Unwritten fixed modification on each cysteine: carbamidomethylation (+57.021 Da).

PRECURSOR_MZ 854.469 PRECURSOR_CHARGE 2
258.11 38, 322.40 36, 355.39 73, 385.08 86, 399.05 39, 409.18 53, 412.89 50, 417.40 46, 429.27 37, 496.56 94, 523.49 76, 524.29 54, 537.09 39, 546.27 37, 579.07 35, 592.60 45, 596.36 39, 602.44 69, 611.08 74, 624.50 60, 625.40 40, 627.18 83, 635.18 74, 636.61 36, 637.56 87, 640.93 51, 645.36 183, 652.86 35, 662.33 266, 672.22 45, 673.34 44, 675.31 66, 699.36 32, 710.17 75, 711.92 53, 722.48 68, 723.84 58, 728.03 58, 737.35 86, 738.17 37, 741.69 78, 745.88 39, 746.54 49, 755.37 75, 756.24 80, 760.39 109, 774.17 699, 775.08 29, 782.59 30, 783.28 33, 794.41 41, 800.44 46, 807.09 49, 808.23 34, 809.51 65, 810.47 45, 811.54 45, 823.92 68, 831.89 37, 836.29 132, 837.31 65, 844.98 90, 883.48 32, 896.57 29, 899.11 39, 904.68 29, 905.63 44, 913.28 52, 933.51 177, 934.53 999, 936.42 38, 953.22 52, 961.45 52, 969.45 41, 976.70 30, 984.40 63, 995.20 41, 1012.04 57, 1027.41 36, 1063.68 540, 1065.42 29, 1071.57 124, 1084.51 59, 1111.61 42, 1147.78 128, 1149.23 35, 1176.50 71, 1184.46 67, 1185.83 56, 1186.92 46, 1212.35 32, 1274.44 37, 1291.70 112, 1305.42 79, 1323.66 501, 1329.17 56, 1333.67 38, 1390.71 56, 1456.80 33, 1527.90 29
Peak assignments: y3 +EVR[+6.0201] at 409.18, y4 +D at 524.29, y8 at 934.53, y9 +E at 1063.68, y11 +DL at 1291.70, y12 +V at 1390.71, b4 at 417.40, b6 +DL at 645.36, b10 at 1071.57, b14 at 1527.90, y13-H2O^2 at 760.39, y11-H2O^2 or y5 at 637.56
Best hit: AVFVDLEPTVIDEVR[+6.0201]
P(correct): 99%
Molecular formula: C71[13C]6H124N18O25; Calculated mass: 1706.9186 Da; Intensity explained: 28%; Bonds covered: 8 of 14; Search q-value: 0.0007; Measured neutral mass: 1706.923 Da; Residues the ladder does not order: A1-F3, D5-L6, P8-V10, E13-V14

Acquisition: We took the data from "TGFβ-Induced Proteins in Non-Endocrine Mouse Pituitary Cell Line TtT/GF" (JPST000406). The sample was prepared from Mus musculus. Recorded for this sample: strain: TtT/GF; material: cultured cells; silac mix: vehicle (light) and SB431542 TGFβ receptor I inhibitor (heavy); fraction: fraction 3. Enzyme used for proteolysis: trypsin. Spectra were acquired on LTQ Orbitrap. Low-resolution MS/MS; allow 0.5 m/z on fragment masses.